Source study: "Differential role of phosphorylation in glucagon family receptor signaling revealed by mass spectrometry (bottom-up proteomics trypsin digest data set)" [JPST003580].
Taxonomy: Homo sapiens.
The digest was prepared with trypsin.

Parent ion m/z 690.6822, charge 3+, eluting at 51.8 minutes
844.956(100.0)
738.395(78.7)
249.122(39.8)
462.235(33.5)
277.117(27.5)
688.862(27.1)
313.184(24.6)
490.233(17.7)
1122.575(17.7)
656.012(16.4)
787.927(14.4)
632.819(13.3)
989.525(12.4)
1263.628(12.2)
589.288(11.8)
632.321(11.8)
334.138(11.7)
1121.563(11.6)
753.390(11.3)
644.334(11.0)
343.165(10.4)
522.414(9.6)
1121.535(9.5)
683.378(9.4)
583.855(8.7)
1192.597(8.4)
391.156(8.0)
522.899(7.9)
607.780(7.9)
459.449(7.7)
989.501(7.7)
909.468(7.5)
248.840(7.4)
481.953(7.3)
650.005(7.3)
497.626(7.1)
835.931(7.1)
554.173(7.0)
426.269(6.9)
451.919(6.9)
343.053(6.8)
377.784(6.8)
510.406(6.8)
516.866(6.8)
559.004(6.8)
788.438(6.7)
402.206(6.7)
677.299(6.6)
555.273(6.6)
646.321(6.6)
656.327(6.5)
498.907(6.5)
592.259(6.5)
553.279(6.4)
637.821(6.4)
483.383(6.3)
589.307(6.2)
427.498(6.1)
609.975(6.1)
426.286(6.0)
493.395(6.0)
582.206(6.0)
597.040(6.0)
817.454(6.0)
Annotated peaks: none made
Top hit: unassigned
Observed mass: 2069.025 Da